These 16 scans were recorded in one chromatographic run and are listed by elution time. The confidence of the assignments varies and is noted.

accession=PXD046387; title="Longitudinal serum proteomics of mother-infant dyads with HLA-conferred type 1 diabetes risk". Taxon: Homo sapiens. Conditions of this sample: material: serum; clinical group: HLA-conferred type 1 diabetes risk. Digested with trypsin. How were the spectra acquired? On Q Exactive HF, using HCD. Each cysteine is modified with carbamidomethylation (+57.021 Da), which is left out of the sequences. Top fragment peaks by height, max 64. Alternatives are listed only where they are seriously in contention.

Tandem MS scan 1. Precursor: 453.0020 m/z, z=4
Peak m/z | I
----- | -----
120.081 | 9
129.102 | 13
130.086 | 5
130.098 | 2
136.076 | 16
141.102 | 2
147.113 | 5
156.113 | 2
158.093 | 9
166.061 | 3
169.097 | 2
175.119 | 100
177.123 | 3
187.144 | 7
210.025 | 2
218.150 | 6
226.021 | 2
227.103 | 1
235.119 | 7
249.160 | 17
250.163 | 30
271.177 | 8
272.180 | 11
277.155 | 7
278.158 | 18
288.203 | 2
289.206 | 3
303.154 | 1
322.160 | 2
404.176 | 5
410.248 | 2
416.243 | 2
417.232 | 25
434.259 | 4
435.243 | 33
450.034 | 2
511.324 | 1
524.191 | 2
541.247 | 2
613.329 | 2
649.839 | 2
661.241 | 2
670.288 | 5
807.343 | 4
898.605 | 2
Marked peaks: none made
Peptide call: no peptide assigned

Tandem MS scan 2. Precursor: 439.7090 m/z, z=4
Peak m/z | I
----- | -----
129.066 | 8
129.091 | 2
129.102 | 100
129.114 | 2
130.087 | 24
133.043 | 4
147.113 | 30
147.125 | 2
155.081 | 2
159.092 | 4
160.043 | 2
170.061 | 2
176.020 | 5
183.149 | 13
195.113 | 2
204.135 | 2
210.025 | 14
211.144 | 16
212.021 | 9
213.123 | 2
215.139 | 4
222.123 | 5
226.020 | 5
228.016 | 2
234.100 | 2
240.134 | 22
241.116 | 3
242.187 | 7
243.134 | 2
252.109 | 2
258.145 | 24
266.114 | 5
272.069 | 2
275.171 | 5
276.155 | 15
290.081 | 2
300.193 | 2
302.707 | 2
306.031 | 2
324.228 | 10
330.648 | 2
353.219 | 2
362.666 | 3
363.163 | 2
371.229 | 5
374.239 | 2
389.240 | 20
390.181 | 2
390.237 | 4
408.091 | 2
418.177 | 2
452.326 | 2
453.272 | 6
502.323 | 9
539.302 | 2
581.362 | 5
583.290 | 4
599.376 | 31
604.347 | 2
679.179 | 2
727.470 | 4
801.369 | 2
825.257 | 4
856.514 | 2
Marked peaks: 129.102 [y1-H2O] | 130.087 [y1-NH3] | 147.113 [y1] | 258.145 [y2-H2O] | 276.155 [y2] | 371.229 [y3-H2O] | 389.240 [y3]
Peptide call: SEAKEQSNDDYVLEK with an M+1 precursor
Confidence: unlikely
Other contenders: -

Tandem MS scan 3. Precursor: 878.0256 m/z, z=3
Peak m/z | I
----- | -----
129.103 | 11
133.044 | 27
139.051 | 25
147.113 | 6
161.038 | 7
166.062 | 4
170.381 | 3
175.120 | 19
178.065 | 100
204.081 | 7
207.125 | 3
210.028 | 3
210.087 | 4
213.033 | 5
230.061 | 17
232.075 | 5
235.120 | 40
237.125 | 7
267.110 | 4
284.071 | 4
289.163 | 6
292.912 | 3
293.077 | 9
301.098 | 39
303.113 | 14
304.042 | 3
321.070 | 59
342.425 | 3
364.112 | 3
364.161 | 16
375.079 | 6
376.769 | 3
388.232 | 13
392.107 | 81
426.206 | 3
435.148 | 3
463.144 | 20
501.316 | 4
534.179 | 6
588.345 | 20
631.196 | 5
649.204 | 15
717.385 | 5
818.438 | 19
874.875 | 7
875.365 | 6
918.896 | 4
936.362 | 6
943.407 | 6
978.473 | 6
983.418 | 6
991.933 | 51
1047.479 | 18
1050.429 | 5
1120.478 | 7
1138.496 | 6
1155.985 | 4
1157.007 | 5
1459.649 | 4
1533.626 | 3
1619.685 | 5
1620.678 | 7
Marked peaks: 129.103 [y1-H2O] | 133.044 [a1] | 147.113 [y1] | 293.077 [a2] | 321.070 [b2]
Peptide call: CCSTGCGRTCLGDIEGGRGGDCPK with an M+2 precursor
Confidence: possible
Other contenders: -

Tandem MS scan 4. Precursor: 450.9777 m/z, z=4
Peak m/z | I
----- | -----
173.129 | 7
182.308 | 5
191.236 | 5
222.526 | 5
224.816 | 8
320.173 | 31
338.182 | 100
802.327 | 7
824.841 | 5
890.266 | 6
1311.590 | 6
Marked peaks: 320.173 [y2-H2O] | 338.182 [y2]
Peptide call: VFATQQEEDREKYR with an M+2 precursor
Confidence: possible
Other contenders: -

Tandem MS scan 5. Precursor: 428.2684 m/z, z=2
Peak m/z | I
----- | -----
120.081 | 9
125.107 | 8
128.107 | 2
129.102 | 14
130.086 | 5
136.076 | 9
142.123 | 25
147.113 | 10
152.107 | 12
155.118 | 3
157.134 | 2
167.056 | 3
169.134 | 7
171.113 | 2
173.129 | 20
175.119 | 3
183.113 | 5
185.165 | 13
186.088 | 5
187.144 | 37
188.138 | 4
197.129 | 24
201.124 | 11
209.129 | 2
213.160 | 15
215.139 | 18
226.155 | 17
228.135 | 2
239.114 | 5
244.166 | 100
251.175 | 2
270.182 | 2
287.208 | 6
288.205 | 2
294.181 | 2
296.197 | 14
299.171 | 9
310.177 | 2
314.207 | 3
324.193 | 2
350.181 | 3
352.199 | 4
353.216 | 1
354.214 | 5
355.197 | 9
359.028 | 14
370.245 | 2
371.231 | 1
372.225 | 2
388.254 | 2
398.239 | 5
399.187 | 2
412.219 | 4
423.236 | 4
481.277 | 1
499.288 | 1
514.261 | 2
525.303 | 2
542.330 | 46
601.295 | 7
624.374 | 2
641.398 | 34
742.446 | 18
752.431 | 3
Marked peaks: none made
Peptide call: none found

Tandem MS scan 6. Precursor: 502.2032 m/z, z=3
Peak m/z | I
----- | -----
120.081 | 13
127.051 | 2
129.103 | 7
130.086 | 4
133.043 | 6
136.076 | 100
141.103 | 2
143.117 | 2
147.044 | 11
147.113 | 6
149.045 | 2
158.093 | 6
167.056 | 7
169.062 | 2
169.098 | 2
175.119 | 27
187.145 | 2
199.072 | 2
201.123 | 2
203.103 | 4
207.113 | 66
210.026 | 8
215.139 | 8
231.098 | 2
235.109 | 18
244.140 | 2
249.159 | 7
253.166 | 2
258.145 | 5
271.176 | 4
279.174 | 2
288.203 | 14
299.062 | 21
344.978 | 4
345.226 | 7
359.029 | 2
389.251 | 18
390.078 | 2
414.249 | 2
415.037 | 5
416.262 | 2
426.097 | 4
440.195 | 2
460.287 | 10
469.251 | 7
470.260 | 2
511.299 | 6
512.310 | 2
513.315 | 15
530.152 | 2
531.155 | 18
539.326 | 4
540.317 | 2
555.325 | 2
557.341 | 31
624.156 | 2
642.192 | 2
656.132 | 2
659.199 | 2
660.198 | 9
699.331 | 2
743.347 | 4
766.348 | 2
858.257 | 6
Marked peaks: 133.043 [C(cam) immonium] | 136.076 [Y immonium] | 141.103 [int. PA-CO] | 158.093 [y1-NH3] | 169.098 [int. PA] | 175.119 [y1] | 187.145 [int. TL-CO] | 207.113 [a2] | 215.139 [int. TL] | 235.109 [b2] | 271.176 [y2-NH3] | 279.174 [y5++] | 288.203 [y2] | 389.251 [y3] | 460.287 [y4] | 530.152 [b4] | 539.326 [y5-H2O] | 540.317 [y5-NH3] | 557.341 [y5]
Peptide call: AYLEEECPATLR + an iron(III) ion in place of three protons (+52.911 Da) (site open)
Confidence: probable
Other contenders: -
Species: Homo sapiens

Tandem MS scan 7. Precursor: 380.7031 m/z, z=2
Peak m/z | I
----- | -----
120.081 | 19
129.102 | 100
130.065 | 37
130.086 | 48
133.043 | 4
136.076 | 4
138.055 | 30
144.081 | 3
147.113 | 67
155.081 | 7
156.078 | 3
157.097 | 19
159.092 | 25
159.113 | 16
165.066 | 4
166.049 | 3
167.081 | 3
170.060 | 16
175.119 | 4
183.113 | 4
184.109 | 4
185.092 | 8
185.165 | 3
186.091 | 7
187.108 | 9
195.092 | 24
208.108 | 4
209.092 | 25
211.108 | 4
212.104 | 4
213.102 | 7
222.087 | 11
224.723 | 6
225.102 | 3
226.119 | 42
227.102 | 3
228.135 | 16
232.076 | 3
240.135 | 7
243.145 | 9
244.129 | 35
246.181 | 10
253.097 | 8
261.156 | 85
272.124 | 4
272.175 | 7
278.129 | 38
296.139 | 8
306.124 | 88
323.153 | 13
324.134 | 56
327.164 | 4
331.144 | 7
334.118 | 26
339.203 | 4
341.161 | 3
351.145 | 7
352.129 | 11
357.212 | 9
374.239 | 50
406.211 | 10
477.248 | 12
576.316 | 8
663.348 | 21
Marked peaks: 129.102 [y1-H2O] | 130.086 [y1-NH3] | 133.043 [C(cam) immonium] | 147.113 [y1] | 157.097 [a2] | 167.081 [b2-H2O] | 185.092 [b2] | 246.181 [y2] | 406.211 [y3] | 477.248 [y4] | 576.316 [y5] | 663.348 [y6]
Peptide call: PSVACVK
Confidence: confident
Other contenders: -
Modifications: only the fixed ones
Calculated monoisotopic mass: 759.3949 Da
Species: Homo sapiens

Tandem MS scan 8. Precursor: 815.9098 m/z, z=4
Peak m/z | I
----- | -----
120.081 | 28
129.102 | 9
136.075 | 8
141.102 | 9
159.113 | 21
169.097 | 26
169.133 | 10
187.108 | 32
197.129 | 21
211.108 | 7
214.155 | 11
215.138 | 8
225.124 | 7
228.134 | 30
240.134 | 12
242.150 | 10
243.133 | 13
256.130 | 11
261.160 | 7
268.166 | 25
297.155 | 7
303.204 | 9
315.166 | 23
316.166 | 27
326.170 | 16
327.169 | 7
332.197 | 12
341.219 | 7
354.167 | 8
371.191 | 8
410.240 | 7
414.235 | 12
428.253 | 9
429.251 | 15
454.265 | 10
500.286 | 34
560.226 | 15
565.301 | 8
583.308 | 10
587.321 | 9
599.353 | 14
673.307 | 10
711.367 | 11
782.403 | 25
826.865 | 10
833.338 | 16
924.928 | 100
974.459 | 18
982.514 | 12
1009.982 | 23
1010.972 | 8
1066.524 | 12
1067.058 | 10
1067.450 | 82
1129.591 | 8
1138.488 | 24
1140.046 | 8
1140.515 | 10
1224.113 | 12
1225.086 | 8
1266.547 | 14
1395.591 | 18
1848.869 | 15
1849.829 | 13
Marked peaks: 120.081 [F immonium] | 159.113 [a2] | 169.097 [b2-H2O] | 169.133 [int. VP-CO] | 187.108 [b2] | 197.129 [int. VP] | 214.155 [int. QL-CO] | 215.138 [int. LE-CO] | 225.124 [int. LE-H2O] | 228.134 [int. VQ] | 242.150 [int. QL] | 243.133 [int. LE] | 256.130 [int. ASP] | 261.160 [int. FL] | 268.166 [b3-H2O] | 297.155 [int. QAP] | 315.166 [int. SVQ] | 316.166 [int. PAF] | 326.170 [int. PVE] | 327.169 [int. ASPA] | 332.197 [int. AFL] | 341.219 [int. VQL] | 371.191 [int. QLE] | 414.235 [b4] | 428.253 [int. SVQL] | 429.251 [int. PAFL] | 454.265 [int. PVEK] | 500.286 [int. PAFLA] | 560.226 [y5] | 583.308 [int. PVEKE] | 599.353 [int. PAFLAV] | 673.307 [y6] | 711.367 [int. PVEKEQ] | 826.865 [y14++] | 833.338 [y7] | 924.928 [y16++] | 974.459 [y17++] | 982.514 [b10] | 1009.982 [y18++] | 1066.524 [y19++] | 1067.450 [y9] | 1129.591 [b11] | 1138.488 [y10] | 1140.046 [y20++] | 1224.113 [y22++] | 1266.547 [y11] | 1395.591 [y12] | 1848.869 [y16]
Peptide call: VSVQLEASPAFLAVPVEKEQAPHCICAN(-nh3)GR
Confidence: likely
Other contenders: -

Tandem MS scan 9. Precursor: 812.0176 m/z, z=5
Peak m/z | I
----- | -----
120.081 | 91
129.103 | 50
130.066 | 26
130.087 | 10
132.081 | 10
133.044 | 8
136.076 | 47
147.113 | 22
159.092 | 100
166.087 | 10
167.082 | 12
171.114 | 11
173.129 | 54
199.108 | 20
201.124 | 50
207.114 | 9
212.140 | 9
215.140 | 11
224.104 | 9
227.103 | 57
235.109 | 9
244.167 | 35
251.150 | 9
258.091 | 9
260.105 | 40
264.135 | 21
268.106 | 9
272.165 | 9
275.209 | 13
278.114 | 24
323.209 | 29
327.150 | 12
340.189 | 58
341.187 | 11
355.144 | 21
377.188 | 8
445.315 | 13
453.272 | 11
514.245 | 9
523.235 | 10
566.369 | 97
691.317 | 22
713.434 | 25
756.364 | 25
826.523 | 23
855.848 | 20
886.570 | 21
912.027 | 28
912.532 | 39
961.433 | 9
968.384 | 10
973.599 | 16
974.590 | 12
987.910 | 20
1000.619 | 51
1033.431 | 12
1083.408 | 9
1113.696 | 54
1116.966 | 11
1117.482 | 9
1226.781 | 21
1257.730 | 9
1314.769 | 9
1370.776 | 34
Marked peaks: 120.081 [F immonium] | 129.103 [y1-H2O] | 130.087 [y1-NH3] | 133.044 [C(cam) immonium] | 136.076 [Y immonium] | 147.113 [y1] | 260.105 [b2-H2O] | 275.209 [y2] | 278.114 [b2] | 340.189 [int. LEP] | 377.188 [b3] | 445.315 [y4] | 514.245 [b4] | 756.364 [b6] | 886.570 [y9] | 1000.619 [y10] | 1113.696 [y11] | 1226.781 [y12]
Peptide call: (carb)-SFVHLEPMSHELPCGHTQTVQAHYILNGGTLLGLKK
Confidence: unlikely
Other contenders: -

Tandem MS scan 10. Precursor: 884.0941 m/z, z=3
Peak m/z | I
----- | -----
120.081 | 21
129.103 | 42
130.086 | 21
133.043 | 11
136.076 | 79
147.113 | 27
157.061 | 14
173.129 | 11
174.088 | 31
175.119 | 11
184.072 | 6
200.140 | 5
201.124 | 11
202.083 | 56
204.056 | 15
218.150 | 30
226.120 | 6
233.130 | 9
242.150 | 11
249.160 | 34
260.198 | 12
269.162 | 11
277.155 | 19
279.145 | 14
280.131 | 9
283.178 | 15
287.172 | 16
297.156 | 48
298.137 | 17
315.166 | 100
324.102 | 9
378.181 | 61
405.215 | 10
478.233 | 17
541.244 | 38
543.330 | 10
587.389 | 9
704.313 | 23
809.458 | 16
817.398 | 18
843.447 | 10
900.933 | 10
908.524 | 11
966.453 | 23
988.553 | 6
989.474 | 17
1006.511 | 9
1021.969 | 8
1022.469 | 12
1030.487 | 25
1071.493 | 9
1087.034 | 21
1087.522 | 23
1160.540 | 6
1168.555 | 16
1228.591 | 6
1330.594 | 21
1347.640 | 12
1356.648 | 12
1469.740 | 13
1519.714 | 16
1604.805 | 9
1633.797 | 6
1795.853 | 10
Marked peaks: 133.043 [C(cam) immonium] | 136.076 [Y immonium] | 173.129 [int. SL-CO] | 174.088 [a2] | 175.119 [y1] | 184.072 [b2-H2O] | 201.124 [int. SL] | 202.083 [b2] | 242.150 [int. LQ] | 249.160 [int. LY-CO] | 277.155 [int. LY] | 287.172 [a3] | 297.156 [b3-H2O] | 298.137 [b3-NH3] | 315.166 [b3] | 324.102 [int. YC] | 405.215 [int. YLQ] | 478.233 [b4] | 817.398 [b14++] | 900.933 [y15++] | 966.453 [y16++] | 1021.969 [y17-NH3++] | 1022.469 [y17-NH3++ iso1] | 1030.487 [y17++] | 1087.034 [y18++] | 1168.555 [y19++] | 1330.594 [y11] | 1633.797 [b14]
Peptide call: NSLYLQMSKVRSED(-h2o)TALYYCAR
Confidence: unlikely
Other contenders: NSLYLQMSKVRSE(-h2o)DTALYYCAR, unlikely; NSLYLQMSKVRS(-h2o)EDTALYYCAR, unlikely
Too few site-determining ions to place the modification firmly.

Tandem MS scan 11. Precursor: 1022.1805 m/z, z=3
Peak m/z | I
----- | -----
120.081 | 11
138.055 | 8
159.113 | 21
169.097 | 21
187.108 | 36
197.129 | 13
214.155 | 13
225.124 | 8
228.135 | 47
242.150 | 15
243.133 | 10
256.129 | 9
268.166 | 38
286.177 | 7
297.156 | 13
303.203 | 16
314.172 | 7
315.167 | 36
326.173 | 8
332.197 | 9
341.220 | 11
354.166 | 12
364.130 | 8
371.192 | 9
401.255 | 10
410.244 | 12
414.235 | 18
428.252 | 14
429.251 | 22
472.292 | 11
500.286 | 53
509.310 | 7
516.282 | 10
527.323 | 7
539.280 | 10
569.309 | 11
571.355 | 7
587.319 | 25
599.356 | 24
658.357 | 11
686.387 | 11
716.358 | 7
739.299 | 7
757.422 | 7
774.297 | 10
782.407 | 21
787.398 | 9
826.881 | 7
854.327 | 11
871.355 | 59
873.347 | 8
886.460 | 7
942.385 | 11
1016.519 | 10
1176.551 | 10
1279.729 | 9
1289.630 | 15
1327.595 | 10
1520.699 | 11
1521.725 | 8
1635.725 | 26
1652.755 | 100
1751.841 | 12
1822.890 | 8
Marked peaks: 120.081 [F immonium] | 159.113 [a2] | 169.097 [b2-H2O] | 187.108 [b2] | 197.129 [int. VP] | 214.155 [int. QL-CO] | 225.124 [int. LE-H2O] | 228.135 [int. VQ] | 242.150 [int. QL] | 243.133 [int. LE] | 256.129 [int. ASP] | 268.166 [b3-H2O] | 286.177 [b3] | 297.156 [int. QAP] | 314.172 [int. LEA] | 315.167 [int. SVQ] | 326.173 [int. PVE] | 332.197 [int. AFL] | 341.220 [int. VQL] | 364.130 [y3] | 371.192 [int. QLE] | 414.235 [b4] | 428.252 [int. SVQL] | 429.251 [int. PAFL] | 500.286 [int. PAFLA] | 509.310 [b5-H2O] | 527.323 [b5] | 599.356 [int. PAFLAV] | 739.299 [int. PHCICA] | 774.297 [y6] | 826.881 [y14++] | 854.327 [y7-NH3] | 871.355 [y7] | 942.385 [y8] | 1016.519 [p-NH3+++] | 1327.595 [y11] | 1635.725 [y14-NH3] | 1652.755 [y14] | 1751.841 [y15]
Peptide call: VSVQLEASPAFLAVPVEKEQAPHCICAN
Confidence: probable
Other contenders: -
Modifications: only the fixed ones
Calculated monoisotopic mass: 3063.5158 Da
Species: Homo sapiens

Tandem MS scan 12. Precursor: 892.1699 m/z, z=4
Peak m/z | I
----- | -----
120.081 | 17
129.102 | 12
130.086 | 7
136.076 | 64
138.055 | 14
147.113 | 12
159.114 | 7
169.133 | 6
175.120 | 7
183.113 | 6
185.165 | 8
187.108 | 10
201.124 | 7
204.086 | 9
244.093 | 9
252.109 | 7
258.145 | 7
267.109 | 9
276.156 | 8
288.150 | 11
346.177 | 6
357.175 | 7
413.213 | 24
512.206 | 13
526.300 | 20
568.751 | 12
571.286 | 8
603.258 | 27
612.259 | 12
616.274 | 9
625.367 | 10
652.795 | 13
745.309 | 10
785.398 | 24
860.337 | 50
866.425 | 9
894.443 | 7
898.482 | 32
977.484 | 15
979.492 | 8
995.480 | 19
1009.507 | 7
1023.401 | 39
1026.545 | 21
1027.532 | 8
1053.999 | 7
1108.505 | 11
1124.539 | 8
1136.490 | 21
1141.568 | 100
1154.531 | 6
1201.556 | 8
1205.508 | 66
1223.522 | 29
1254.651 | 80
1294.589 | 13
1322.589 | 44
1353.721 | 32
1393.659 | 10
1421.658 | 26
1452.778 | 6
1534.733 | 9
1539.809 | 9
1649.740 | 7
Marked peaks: none made
Peptide call: not identified

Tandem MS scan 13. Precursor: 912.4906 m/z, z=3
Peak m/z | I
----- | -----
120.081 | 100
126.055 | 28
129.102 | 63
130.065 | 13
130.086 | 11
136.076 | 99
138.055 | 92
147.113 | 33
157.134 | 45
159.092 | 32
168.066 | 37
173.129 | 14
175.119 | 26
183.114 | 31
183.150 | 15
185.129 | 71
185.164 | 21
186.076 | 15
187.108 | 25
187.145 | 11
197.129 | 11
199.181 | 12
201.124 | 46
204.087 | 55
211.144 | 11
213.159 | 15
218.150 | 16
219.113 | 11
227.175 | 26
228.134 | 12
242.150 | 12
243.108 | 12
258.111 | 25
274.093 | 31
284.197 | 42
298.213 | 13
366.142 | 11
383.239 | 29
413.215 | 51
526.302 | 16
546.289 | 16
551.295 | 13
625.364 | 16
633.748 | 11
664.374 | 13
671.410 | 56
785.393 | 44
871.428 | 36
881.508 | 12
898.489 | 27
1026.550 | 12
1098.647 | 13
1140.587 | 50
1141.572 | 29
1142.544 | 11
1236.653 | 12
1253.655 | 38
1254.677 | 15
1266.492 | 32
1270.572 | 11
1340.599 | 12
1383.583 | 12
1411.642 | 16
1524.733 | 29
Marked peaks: none made
Peptide call: not identified

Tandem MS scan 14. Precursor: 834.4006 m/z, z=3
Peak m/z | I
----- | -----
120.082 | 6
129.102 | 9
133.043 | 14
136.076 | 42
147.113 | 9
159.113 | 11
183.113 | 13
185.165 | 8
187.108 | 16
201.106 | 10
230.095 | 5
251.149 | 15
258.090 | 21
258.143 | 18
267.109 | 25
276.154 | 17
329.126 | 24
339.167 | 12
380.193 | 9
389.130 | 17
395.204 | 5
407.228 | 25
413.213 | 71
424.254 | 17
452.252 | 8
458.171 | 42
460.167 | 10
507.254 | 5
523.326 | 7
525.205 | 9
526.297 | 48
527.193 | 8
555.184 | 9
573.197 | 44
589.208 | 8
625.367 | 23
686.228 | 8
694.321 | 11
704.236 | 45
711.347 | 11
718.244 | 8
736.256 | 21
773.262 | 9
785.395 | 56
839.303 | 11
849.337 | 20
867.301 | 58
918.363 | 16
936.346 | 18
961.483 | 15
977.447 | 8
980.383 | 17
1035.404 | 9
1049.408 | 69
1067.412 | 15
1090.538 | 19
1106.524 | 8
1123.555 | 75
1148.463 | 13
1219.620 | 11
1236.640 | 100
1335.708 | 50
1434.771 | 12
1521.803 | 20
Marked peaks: 129.102 [y1-H2O] | 133.043 [C(cam) immonium] | 136.076 [Y immonium] | 147.113 [y1] | 159.113 [int. SV-CO] | 187.108 [int. SV] | 201.106 [a2] | 230.095 [int. PC-CO] | 251.149 [int. LH] | 258.090 [int. PC] | 258.143 [y2-H2O] | 267.109 [int. HE] | 276.154 [y2] | 329.126 [int. PCA] | 339.167 [int. LN(-nh3)Q] | 380.193 [int. LHE] | 389.130 [b3] | 395.204 [y3-H2O] | 413.213 [y3] | 452.252 [int. LN(-nh3)QL] | 458.171 [int. PCAE] | 460.167 [b4] | 526.297 [y4] | 573.197 [int. PCAED] | 589.208 [b5] | 625.367 [y5] | 686.228 [b6-H2O] | 704.236 [b6] | 736.256 [int. PCAEDY] | 785.395 [y6] | 839.303 [a7] | 867.301 [b7] | 980.383 [b8] | 1049.408 [b9-H2O] | 1067.412 [b9] | 1106.524 [y9-NH3] | 1123.555 [y9] | 1148.463 [b10-H2O] | 1219.620 [y10-NH3] | 1236.640 [y10] | 1335.708 [y11] | 1434.771 [y12] | 1521.803 [y13]
Peptide call: MPCAEDYLSVVLN(-nh3)QLCVLHEK
Confidence: possible
Other contenders: MPCAEDYLSVVLNQ(-nh3)LCVLHEK, unlikely; PMCAEDYLSVVLN(-nh3)QLCVLHEK, unlikely

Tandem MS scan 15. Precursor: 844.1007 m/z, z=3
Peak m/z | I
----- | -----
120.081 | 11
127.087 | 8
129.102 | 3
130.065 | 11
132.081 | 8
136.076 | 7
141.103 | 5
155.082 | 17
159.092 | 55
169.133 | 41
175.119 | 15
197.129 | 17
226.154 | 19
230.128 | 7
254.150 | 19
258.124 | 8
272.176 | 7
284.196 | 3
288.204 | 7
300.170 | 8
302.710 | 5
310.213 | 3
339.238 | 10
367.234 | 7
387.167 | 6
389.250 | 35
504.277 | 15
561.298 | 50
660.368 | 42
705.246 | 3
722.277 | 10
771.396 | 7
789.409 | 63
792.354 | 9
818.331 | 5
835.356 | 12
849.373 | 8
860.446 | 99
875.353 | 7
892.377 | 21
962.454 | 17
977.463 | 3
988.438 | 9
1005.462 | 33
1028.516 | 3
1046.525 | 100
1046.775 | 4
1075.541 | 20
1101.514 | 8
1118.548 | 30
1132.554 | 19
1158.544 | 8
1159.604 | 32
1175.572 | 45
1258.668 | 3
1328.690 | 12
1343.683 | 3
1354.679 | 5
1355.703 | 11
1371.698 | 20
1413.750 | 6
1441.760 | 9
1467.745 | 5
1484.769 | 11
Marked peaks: none made
Peptide call: unidentified

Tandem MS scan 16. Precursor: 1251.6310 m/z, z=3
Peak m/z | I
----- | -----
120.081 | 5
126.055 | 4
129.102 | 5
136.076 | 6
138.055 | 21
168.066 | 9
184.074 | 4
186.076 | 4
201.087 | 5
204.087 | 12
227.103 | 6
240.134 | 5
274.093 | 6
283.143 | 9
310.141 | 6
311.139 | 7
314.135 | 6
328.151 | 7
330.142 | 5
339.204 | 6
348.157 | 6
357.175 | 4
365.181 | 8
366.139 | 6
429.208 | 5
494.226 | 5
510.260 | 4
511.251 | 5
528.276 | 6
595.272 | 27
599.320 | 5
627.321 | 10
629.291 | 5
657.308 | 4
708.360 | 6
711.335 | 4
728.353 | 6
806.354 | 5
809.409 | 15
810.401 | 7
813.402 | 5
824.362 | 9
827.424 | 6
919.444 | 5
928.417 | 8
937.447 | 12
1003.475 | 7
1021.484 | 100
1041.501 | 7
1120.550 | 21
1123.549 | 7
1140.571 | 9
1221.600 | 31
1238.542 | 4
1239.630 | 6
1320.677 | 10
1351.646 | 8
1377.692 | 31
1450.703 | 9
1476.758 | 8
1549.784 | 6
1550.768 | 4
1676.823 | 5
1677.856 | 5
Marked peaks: 120.081 [F immonium] | 129.102 [y1-H2O] | 136.076 [Y immonium] | 201.087 [int. AE] | 227.103 [int. PE] | 283.143 [a2] | 310.141 [int. PET-H2O] | 311.139 [b2] | 314.135 [int. PDT] | 328.151 [int. PET] | 330.142 [int. NSAG] | 348.157 [y2-NH3] | 357.175 [int. GVAE] | 365.181 [y2] | 494.226 [y3] | 511.251 [y8++] | 595.272 [y4] | 657.308 [int. PDTITE] | 708.360 [y5] | 806.354 [b6-H2O] | 809.409 [y6] | 824.362 [b6] | 919.444 [b7-H2O] | 937.447 [b7] | 1003.475 [y8-H2O] | 1021.484 [y8] | 1120.550 [y9] | 1221.600 [y10] | 1238.542 [b9] | 1320.677 [y11] | 1351.646 [b10] | 1377.692 [y12] | 1450.703 [b11] | 1476.758 [y13] | 1549.784 [b12] | 1676.823 [y15]
Peptide call: YFPETWIWDLVVVNSAGVAEVGVTVPDTITEW(diox)K
Confidence: probable
Other contenders: -
Modifications: dioxidation on W32
Calculated monoisotopic mass: 3751.8661 Da
Species: Homo sapiens